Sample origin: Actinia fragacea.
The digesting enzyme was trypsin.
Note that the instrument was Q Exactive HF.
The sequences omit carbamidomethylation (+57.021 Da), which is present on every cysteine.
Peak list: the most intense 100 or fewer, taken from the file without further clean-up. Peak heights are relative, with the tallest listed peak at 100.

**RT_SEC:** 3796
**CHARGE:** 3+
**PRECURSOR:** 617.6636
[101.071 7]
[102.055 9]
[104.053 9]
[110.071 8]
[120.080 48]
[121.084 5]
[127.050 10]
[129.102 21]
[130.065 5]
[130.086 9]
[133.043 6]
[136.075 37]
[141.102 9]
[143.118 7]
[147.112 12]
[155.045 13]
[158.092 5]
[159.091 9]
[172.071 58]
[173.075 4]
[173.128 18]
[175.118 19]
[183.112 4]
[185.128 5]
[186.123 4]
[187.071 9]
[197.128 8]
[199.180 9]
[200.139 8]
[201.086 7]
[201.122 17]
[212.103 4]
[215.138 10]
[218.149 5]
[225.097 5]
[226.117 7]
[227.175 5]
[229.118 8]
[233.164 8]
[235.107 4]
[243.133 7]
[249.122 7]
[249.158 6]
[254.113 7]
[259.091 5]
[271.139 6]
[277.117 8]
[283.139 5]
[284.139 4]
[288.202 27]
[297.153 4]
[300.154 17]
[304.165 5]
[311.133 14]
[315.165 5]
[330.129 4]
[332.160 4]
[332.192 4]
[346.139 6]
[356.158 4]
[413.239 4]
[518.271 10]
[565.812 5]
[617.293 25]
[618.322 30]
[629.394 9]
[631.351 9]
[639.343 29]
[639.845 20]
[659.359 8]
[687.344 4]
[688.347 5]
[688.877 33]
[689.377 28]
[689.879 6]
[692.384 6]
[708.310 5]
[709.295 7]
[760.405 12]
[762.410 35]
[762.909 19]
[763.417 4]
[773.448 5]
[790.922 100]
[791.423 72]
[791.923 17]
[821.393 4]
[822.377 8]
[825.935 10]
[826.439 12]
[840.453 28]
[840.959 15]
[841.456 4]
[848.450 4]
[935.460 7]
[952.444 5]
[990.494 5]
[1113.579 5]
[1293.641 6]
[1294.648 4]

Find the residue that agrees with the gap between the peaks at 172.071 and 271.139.
The residue matching the gap of 99.068 is valine (V), residue mass 99.068.

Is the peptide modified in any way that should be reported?
Nope.

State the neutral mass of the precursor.
1849.969 Da, the result of (m/z minus 1.00728) times 3.

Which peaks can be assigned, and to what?
Imm-E 102.06
Imm-F 120.08
Imm-F isotope 121.08
b2-NH3 155.05
y1-NH3 158.09
b2 172.07
b2 isotope 173.08
y1 175.12
int. DL-CO 201.12
int. EI-CO 215.14
int. DL 229.12
int. EI 243.13
int. FT 249.12
b3-NH3 254.11
b3 271.14
y2 288.20
int. VGF 304.17
b4-NH3 311.13
y9++ 565.81
y5 629.39
y10++ 639.34
y10++ isotope 639.85
y11++ 688.88
y11++ isotope 689.38
y11++ 2nd isotope 689.88
y12++ 762.41
y12++ isotope 762.91
y12++ 2nd isotope 763.42
y13++ 790.92
y13++ isotope 791.42
y13++ 2nd isotope 791.92
y14++ 840.45
y14++ isotope 840.96
y14++ 2nd isotope 841.46
y9-NH3 1113.58

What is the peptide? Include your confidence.
GNVGFVFTREDLVEIR
Confidence: firm
Also possible: none close

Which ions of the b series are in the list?
b2 and b3.

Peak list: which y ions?
y1, y2, y5, y9, y10, y11, y12, y13 and y14.

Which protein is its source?
60S acidic ribosomal protein P0 (LOC116299765, A0A6P8IEL0, Actinia tenebrosa), residues 84 to 99.

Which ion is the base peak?
Identity of m/z 790.922: y13++ - the last 13 residues (GFVFTREDLVEIR), charge 2+.